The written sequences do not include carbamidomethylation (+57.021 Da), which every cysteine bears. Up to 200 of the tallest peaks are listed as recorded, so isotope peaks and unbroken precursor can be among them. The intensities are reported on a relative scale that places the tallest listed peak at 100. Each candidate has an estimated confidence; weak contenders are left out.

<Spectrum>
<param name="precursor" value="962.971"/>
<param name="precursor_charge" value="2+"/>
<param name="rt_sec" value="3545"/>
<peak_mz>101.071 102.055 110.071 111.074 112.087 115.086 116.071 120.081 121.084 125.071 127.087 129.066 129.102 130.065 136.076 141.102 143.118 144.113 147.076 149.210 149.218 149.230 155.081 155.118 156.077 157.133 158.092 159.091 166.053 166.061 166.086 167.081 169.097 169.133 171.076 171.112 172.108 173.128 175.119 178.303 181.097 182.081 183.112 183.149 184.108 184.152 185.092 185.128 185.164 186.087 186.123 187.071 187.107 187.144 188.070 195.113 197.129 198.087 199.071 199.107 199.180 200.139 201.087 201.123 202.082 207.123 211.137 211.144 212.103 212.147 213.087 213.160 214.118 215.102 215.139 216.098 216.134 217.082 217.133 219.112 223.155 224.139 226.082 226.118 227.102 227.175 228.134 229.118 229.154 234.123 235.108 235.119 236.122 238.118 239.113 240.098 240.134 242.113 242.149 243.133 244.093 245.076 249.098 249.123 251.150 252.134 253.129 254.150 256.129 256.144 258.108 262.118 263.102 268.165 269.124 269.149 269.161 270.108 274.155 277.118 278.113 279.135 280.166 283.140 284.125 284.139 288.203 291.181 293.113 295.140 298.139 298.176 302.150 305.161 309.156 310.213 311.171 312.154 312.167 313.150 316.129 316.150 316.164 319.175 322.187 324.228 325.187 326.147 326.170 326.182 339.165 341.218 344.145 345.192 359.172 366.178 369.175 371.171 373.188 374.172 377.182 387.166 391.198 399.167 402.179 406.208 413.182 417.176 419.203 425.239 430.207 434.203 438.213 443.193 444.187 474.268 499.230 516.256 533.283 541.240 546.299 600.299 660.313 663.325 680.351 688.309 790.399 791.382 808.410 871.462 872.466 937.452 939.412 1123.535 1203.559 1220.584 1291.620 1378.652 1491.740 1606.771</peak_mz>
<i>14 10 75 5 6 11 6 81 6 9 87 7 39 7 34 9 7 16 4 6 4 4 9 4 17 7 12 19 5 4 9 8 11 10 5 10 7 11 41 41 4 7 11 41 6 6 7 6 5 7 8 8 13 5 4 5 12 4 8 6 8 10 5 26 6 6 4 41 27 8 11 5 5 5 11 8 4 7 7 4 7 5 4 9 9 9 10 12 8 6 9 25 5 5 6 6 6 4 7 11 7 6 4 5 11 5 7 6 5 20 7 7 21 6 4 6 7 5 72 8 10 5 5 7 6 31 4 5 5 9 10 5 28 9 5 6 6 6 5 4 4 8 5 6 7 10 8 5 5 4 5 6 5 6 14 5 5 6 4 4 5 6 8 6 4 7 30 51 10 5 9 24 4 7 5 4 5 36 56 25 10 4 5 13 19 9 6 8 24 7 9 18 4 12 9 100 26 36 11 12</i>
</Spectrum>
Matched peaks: y1 = 175.119; y2 = 322.187; y4 = 533.283; y5 = 680.351; y6 = 808.410; y7 = 937.452; y8 = 1123.535; y9 = 1220.584; y10 = 1291.620; y11 = 1378.652; y12 = 1491.740; y13 = 1606.771; b2 = 319.175; b3 = 434.203; y1-NH3 = 158.092; y2-NH3 = 305.161; y3-NH3 = 419.203; y4-NH3 = 516.256; y5-NH3 = 663.325; y6-NH3 = 791.382; y9-NH3 = 1203.559; b2-NH3 = 302.150; b3-NH3 = 417.176; a1 = 144.113; a2 = 291.181; a3 = 406.208; internal-SAP-H2O = 238.118; internal-SAP = 256.129; internal-DLS-H2O = 298.139; internal-DLS = 316.150; internal-FPN = 359.172; internal-QFP = 373.188; internal-PWE = 413.182; internal-WEQ = 444.187; internal-PWEQ = 541.240; internal-PWEQF = 688.309; immonium Q = 101.071; immonium E = 102.055; immonium R-NH3 = 112.087; immonium F = 120.081; immonium W = 159.091; immonium F 13C = 121.084
Candidate: K(+43.01)FDLSAPWEQFPNFR (confidence 65%); else (+43.01)-KFDLSAPWEQFPNFR (confidence 15%)
Positional isomers that this scan does not fully resolve.
From protein: NADH dehydrogenase [ubiquinone] iron-sulfur protein 3, mitochondrial (O3P69_004126, A0AAW0UHQ7)
Organism: Scylla paramamosain

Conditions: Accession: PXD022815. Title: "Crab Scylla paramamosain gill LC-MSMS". Sample organism: Scylla paramamosain. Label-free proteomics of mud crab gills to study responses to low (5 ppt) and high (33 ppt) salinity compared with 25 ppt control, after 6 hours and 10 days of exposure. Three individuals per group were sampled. Proteins were subjected to digestion with trypsin. Instrument = Orbitrap Fusion Lumos; fragmentation = HCD.